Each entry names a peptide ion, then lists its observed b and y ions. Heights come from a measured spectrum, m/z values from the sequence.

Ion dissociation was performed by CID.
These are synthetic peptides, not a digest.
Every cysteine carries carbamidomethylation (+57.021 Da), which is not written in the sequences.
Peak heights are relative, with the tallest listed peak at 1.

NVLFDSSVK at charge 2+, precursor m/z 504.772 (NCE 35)
147.113|0.002 <y1>
214.119|0.259 <b2>
246.181|0.002 <y2>
268.140|0.003 <y5²⁺>
327.203|0.167 <b3>
333.213|0.006 <y3>
398.216|0.009 <y7²⁺>
420.245|0.019 <y4>
447.750|0.019 <y8²⁺>
474.271|0.032 <b4>
535.272|0.063 <y5>
589.298|0.011 <b5>
676.330|0.004 <b6>
682.341|0.383 <y6>
763.362|0.002 <b7>
795.425|1.000 <y7>
862.430|0.010 <b8>
894.493|0.003 <y8>

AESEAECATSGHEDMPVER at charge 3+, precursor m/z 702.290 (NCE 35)
201.087|0.010 <b2>
202.119|0.001 <y3²⁺>
250.645|0.001 <y4²⁺>
288.119|0.017 <b3>
304.162|0.001 <y2>
316.165|0.001 <y5²⁺>
403.230|0.001 <y3>
417.162|0.015 <b4>
438.200|0.001 <y7²⁺>
488.199|0.014 <b5>
500.283|0.021 <y4>
506.729|0.011 <y8²⁺>
535.240|0.016 <y9²⁺>
615.738|0.003 <b12²⁺>
617.241|0.015 <b6>
631.323|0.027 <y5>
664.799|0.029 <y12²⁺>
680.260|0.003 <b13²⁺>
737.773|0.008 <b14²⁺>
744.814|0.091 <y13²⁺>
777.272|0.005 <b7>
803.293|0.005 <b15²⁺>
848.309|0.009 <b8>
875.393|0.009 <y7>
901.354|0.005 <b17²⁺>
949.357|0.010 <b9>
952.891|1.000 <y17²⁺>
965.875|0.001 <b18²⁺>
1012.452|0.001 <y8>
1017.412|0.003 <y18²⁺>
1036.389|0.004 <b10>
1069.473|0.003 <y9>
1093.410|0.001 <b11>
1156.505|0.002 <y10>
1230.469|0.001 <b12>
1257.553|0.001 <y11>
1328.590|0.001 <y12>
1359.512|0.001 <b13>
1474.539|0.001 <b14>
1488.621|0.001 <y13>
1605.579|0.001 <b15>
1817.743|0.001 <y16>

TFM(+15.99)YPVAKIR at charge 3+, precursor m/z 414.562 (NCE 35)
175.119|0.010 <y1>
208.653|0.001 <y3²⁺>
244.171|0.008 <y4²⁺>
249.123|0.139 <b2>
288.203|0.011 <y2>
293.705|0.006 <y5²⁺>
342.232|0.068 <y6²⁺>
396.159|0.408 <b3>
423.763|0.123 <y7²⁺>
487.335|0.042 <y4>
497.281|1.000 <y8²⁺>
534.283|0.004 <b9²⁺>
559.222|0.009 <b4>
570.815|0.167 <y9²⁺>
586.404|0.015 <y5>
656.275|0.009 <b5>
683.456|0.070 <y6>
755.343|0.004 <b6>
826.380|0.001 <b7>
846.520|0.003 <y7>
993.555|0.001 <y8>

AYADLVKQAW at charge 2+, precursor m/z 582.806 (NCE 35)
205.097|0.210 <y1>
235.108|0.114 <b2>
276.134|0.076 <y2>
306.145|0.059 <b3>
316.182|0.001 <y5²⁺>
372.724|0.005 <y6²⁺>
381.213|0.004 <b7²⁺>
404.193|0.040 <y3>
421.172|0.068 <b4>
430.237|0.001 <y7²⁺>
445.243|0.070 <b8²⁺>
465.756|0.025 <y8²⁺>
480.761|0.070 <b9²⁺>
532.288|0.414 <y4>
534.256|0.190 <b5>
547.287|0.023 <y9²⁺>
631.356|0.363 <y5>
633.324|0.363 <b6>
744.440|0.102 <y6>
761.419|0.044 <b7>
859.467|0.153 <y7>
889.478|0.148 <b8>
930.504|0.249 <y8>
960.515|1.000 <b9>
1093.568|0.001 <y9>

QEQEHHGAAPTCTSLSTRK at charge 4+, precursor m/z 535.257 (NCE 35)
202.131|0.004 <y5³⁺>
231.141|0.002 <y6³⁺>
246.150|0.040 <y4²⁺>
258.108|0.060 <b2>
282.788|0.001 <b7³⁺>
302.692|0.134 <y5²⁺>
303.214|0.134 <y2>
306.467|0.002 <b8³⁺>
318.168|0.012 <y8³⁺>
346.208|0.138 <y6²⁺>
362.497|0.010 <b10³⁺>
384.201|0.150 <y10³⁺>
386.167|0.328 <b3>
395.167|0.014 <b6²⁺>
396.179|0.032 <b11³⁺>
396.732|0.157 <y7²⁺>
404.262|0.127 <y3>
407.880|0.151 <y11³⁺>
423.678|0.009 <b7²⁺>
431.559|0.021 <y12³⁺>
450.566|0.159 <y13³⁺>
459.197|0.008 <b8²⁺>
476.748|0.093 <y8²⁺>
491.294|0.876 <y4>
494.715|0.268 <b9²⁺>
496.253|1.000 <y14³⁺>
515.210|0.033 <b4>
541.939|0.362 <y15³⁺>
543.242|0.042 <b10²⁺>
549.911|0.003 <b15³⁺>
575.798|0.622 <y10²⁺>
578.922|0.145 <b16³⁺>
584.953|0.165 <y16³⁺>
593.765|0.057 <b11²⁺>
604.378|0.429 <y5>
611.316|0.199 <y11²⁺>
627.639|0.302 <y17³⁺>
646.835|0.115 <y12²⁺>
652.269|0.050 <b5>
670.653|0.068 <y18³⁺>
673.781|0.044 <b12²⁺>
675.346|0.829 <y13²⁺>
691.410|0.350 <y6>
724.305|0.008 <b13²⁺>
743.875|0.102 <y14²⁺>
767.821|0.014 <b14²⁺>
789.327|0.005 <b6>
792.457|0.160 <y7>
824.363|0.002 <b15²⁺>
917.386|0.002 <b8>
918.402|0.001 <b17²⁺>
940.955|0.001 <y17²⁺>
952.488|0.018 <y8>
1053.536|0.002 <y9>
1150.589|0.006 <y10>
1221.626|0.001 <y11>

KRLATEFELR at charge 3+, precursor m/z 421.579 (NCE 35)
143.105|0.001 <b2²⁺>
175.119|0.123 <y1>
209.126|0.005 <y3²⁺>
235.166|0.022 <b4²⁺>
282.661|0.367 <y4²⁺>
285.203|0.045 <b2>
285.690|0.045 <b5²⁺>
288.203|0.941 <y2>
347.182|0.011 <y5²⁺>
350.211|0.218 <b6²⁺>
397.706|0.058 <y6²⁺>
398.287|0.027 <b3>
417.246|0.144 <y3>
433.224|0.003 <y7²⁺>
469.325|0.088 <b4>
488.267|0.210 <b8²⁺>
544.809|0.035 <b9²⁺>
564.314|1.000 <y4>
567.817|0.087 <y9²⁺>
570.372|0.040 <b5>
693.357|0.175 <y5>
699.415|0.101 <b6>
794.404|0.031 <y6>
846.483|0.006 <b7>
865.441|0.001 <y7>
975.526|0.001 <b8>
978.525|0.001 <y8>